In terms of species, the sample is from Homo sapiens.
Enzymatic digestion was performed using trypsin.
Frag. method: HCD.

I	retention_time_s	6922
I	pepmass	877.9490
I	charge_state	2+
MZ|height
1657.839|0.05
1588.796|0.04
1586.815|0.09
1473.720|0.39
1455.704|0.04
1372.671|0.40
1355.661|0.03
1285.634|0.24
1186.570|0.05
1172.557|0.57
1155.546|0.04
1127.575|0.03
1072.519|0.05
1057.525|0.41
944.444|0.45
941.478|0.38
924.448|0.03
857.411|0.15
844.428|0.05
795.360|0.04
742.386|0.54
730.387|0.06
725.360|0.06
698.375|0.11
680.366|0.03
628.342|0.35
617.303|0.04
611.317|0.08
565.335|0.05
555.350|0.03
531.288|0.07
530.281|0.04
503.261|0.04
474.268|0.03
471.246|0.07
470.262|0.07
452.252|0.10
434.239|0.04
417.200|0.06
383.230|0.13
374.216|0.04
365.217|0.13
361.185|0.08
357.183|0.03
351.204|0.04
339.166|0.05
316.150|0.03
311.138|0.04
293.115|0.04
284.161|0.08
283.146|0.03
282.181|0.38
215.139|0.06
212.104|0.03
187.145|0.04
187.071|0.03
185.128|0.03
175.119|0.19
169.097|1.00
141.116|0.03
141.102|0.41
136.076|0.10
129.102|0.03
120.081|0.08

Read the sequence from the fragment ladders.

The 2+ precursor at m/z 877.9490 corresponds to a neutral mass of 1753.883 Da.

For the y series, read from the C-terminus and start from water plus a proton (19.018):
y1 175.119: +156.101 = R
y ion 361.185: +186.066 = a gap that may be W, or A + D, or E + G (this step gives no order)
y ion 474.268: +113.083 = L/I
y ion 531.288: +57.020 = G
y ion 628.342: +97.054 = P
y ion 742.386: +114.044 = N
y ion 857.411: +115.025 = D
y ion 944.444: +87.033 = S
y ion 1057.525: +113.081 = L/I
y ion 1172.557: +115.032 = D
y ion 1285.634: +113.077 = L/I
y ion 1372.671: +87.037 = S
y ion 1473.720: +101.049 = T
y ion 1586.815: +113.095 = L/I
y ion 1657.839: +71.024 = A
From the last y ion to the whole peptide (MH+): 97.05 = P

b series, reading in from the N-terminus, initial value a proton (1.007):
b2 169.097: +168.090 = a gap that may be A + P (this step gives no order)
b3 282.181: +113.084 = L/I
b4 383.230: +101.049 = T
b5 470.262: +87.032 = S
b7 698.375: +228.113 = a gap that may be D + L/I, or E + V, or M + P (this step gives no order)

Partial sequence: PALTSLDLSDNPGL[186.066 Da]R. Any L could be I.

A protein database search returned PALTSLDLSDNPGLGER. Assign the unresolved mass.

Gap 186.066 -> GE (186.064)
Total: 1753.885 Da calculated, 1753.883 Da from the precursor.

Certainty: high
Fragment matches:
169.097	b2
1172.557	y11
742.386	y7
944.444	y9
141.102	a2
1057.525	y10
1372.671	y13
1473.720	y14
282.181	b3
628.342	y6
1285.634	y12
175.119	y1
857.411	y8
365.217	b4-H2O
383.230	b4
698.375	b7
452.252	b5-H2O
1586.815	y15
361.185	y3
611.317	y6-NH3
470.262	b5
531.288	y5
417.200	internal TSLD
725.360	y7-NH3
215.139	internal LT
1657.839	y16
565.335	b6-H2O
1455.704	y14-H2O
187.145	internal LT-CO
212.104	internal NP
680.366	b7-H2O
187.071	internal GE
316.150	internal SLD
474.268	y4
185.128	internal AL